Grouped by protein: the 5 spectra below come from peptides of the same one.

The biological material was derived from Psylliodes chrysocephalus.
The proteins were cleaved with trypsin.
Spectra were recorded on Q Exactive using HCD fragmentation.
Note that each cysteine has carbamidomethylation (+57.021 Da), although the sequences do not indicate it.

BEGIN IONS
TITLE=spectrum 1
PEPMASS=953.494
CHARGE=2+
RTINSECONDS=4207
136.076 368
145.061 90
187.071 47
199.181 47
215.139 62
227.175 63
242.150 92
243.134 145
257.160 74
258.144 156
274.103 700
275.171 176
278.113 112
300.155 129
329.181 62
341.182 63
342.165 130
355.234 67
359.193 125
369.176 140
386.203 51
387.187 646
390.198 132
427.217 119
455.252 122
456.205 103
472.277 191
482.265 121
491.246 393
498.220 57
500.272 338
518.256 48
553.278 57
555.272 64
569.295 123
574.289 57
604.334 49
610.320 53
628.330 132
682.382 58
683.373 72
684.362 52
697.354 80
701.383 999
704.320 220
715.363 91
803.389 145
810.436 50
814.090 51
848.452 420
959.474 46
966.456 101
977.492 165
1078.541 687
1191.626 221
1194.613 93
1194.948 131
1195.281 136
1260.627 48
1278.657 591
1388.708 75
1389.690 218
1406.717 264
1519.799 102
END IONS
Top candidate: SGELLQSITEFPITDQK
ID confidence: 99%
Alternatives: none
Interpreted peaks:
275.171 y2 +QK
390.198 y3 +D
491.246 y4 +T
604.334 y5 +I
701.383 y6 +P
848.452 y7 +F
977.492 y8 +E
1078.541 y9 +T
1191.626 y10 +I
1278.657 y11 +S
1406.717 y12 +Q
1519.799 y13 +L
145.061 b2 +SG
274.103 b3 +E
387.187 b4 +L
500.272 b5 +L
628.330 b6 +Q
715.363 b7 +S
257.160 y2-H2O
258.144 y2-NH3
683.373 y6-H2O
684.362 y6-NH3
1388.708 y12-H2O
1389.690 y12-NH3
369.176 b4-H2O
482.265 b5-H2O
610.320 b6-H2O
697.354 b7-H2O
810.436 b8-H2O
359.193 a4
472.277 a5
187.071 internal GE
199.181 internal LL-CO
215.139 internal IT
227.175 internal LL
242.150 internal LQ
243.134 internal EL
300.155 internal GEL
329.181 internal LQS
355.234 internal LLQ
427.217 internal PITD

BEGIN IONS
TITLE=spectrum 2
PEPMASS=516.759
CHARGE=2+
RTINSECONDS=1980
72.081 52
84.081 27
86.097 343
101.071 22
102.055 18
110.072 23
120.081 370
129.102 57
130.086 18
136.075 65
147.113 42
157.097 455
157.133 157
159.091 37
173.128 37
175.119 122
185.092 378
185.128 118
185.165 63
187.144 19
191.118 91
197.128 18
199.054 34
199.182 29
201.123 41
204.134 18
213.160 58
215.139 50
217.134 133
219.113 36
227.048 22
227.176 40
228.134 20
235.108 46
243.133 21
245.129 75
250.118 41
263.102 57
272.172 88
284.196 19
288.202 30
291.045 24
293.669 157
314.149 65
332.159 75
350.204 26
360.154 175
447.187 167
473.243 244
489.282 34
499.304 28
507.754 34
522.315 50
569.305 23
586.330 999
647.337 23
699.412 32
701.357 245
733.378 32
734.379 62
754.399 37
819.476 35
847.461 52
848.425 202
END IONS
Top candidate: SPFDPSNLR
ID confidence: 99%
Alternatives: none
Interpreted peaks:
175.119 y1 +R
288.202 y2 +L
489.282 y4 +SN
586.330 y5 +P
293.669 y5²⁺
701.357 y6 +D
848.425 y7 +F
473.243 y8²⁺ +P
185.092 b2 +SP
332.159 b3 +F
447.187 b4 +D
569.305 y5-NH3
314.149 b3-H2O
157.097 a2
507.754 parent-H2O²⁺
217.134 internal PF-CO
228.134 internal NL
235.108 internal FD-CO
245.129 internal PF
263.102 internal FD
360.154 internal PFD
86.097 imm. L/I
120.081 imm. F

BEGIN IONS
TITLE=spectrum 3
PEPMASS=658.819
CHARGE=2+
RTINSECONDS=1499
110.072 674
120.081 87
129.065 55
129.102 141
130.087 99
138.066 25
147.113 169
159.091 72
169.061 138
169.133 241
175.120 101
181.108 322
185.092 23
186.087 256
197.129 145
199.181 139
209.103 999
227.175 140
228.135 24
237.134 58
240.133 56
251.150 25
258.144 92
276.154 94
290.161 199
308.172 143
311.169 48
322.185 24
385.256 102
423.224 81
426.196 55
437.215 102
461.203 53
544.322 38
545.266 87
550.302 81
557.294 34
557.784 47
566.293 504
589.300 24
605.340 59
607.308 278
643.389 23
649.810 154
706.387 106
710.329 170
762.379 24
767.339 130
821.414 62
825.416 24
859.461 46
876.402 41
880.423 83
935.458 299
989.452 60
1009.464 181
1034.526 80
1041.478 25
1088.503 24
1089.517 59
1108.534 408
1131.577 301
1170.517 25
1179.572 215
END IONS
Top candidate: HAVELCPSFEK
ID confidence: 99%
Alternatives: none
Interpreted peaks:
147.113 y1 +K
276.154 y2 +E
423.224 y3 +F
607.308 y5 +PS
767.339 y6 +C
880.423 y7 +L
1009.464 y8 +E
1108.534 y9 +V
1179.572 y10 +A
209.103 b2 +HA
308.172 b3 +V
437.215 b4 +E
550.302 b5 +L
710.329 b6 +C
1041.478 b9 +PSF
1170.517 b10 +E
129.102 y1-H2O
130.087 y1-NH3
258.144 y2-H2O
589.300 y5-H2O
290.161 b3-H2O
876.402 b8-H2O
181.108 a2
649.810 parent-H2O²⁺
185.092 internal PS
461.203 internal PSFE
110.072 imm. H
120.081 imm. F
Probably co-isolated: GQPVNDTGYPIR (2+, m/z 658.83): y1 175.120, b2 186.087, y3 385.256, y5 605.340, y6 706.387, y7 821.414, y8 935.458, y9 1034.526, y10 1131.577

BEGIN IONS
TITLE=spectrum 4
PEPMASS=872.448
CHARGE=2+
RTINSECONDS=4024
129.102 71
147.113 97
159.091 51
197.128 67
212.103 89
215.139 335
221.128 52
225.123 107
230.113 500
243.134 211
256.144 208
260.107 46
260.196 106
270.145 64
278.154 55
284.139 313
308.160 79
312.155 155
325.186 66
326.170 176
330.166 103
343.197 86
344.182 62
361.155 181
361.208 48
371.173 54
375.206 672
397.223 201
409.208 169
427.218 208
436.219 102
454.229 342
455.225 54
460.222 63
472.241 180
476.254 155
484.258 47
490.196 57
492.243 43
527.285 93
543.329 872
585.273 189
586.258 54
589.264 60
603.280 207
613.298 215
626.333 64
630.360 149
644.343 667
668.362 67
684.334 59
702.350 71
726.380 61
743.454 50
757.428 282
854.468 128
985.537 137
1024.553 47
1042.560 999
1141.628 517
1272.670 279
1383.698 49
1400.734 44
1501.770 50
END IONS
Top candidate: EITQMVGLDLPATPMK
ID confidence: 90%
Alternatives: none
Interpreted peaks:
147.113 y1 +K
278.154 y2 +M
375.206 y3 +P
476.254 y4 +T
644.343 y6 +PA
757.428 y7 +L
985.537 y9 +LD
1042.560 y10 +G
1141.628 y11 +V
1272.670 y12 +M
1400.734 y13 +Q
1501.770 y14 +T
243.134 b2 +EI
344.182 b3 +T
472.241 b4 +Q
603.280 b5 +M
702.350 b6 +V
129.102 y1-H2O
626.333 y6-H2O
1024.553 y10-H2O
1383.698 y13-NH3
225.123 b2-H2O
326.170 b3-H2O
454.229 b4-H2O
585.273 b5-H2O
586.258 b5-NH3
684.334 b6-H2O
215.139 a2
212.103 internal TQ-H2O
230.113 internal TQ
260.107 internal QM
270.145 internal PAT
325.186 internal ITQ-H2O
343.197 internal ITQ
361.155 internal TQM
460.222 internal TQMV

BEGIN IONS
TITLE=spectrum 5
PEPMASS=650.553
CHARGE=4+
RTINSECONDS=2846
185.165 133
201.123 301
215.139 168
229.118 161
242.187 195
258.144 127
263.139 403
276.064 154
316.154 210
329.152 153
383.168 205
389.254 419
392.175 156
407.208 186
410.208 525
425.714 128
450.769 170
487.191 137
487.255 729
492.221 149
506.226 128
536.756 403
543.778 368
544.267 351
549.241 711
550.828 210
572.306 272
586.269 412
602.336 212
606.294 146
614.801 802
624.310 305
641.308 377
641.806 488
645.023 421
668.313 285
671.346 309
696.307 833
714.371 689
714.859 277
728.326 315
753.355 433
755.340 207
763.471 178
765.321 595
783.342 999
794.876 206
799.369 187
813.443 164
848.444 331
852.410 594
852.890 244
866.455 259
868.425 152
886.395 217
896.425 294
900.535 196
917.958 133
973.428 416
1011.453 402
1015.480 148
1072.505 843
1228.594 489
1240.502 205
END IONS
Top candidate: RGDYGFSLDCSIGVGYVEHPQDK
ID confidence: 99%
Alternatives: none
Interpreted peaks:
487.255 y4
624.310 y5 +H
753.355 y6 +E
1015.480 y8 +YV
1072.505 y9 +G
536.756 y9²⁺
1228.594 y11 +GV
614.801 y11²⁺
410.208 y11³⁺
671.346 y12²⁺ +I
714.859 y13²⁺ +S
794.876 y14²⁺ +C
606.294 y16³⁺ +LD
329.152 b3 +RGD
492.221 b4 +Y
549.241 b5 +G
696.307 b6 +F
783.342 b7 +S
392.175 b7²⁺
896.425 b8 +L
1011.453 b9 +D
506.226 b9²⁺
383.168 b7-H2O²⁺
1240.502 b11-H2O
755.340 b14-H2O²⁺
668.313 a6
868.425 a8
201.123 internal SL
229.118 internal LD
258.144 internal SIG
263.139 internal YV
276.064 internal DC

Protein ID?
Sarcosine dehydrogenase (PSYICH_LOCUS4877, A0A9P0GBV2).

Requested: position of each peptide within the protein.
EITQMVGLDLPATPMK (245-260), HAVELCPSFEK (330-340), SGELLQSITEFPITDQK (656-672), RGDYGFSLDCSIGVGYVEHPQDK (818-840), SPFDPSNLR (869-877).

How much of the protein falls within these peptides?
Out of 894 residues, 76; that is 9%.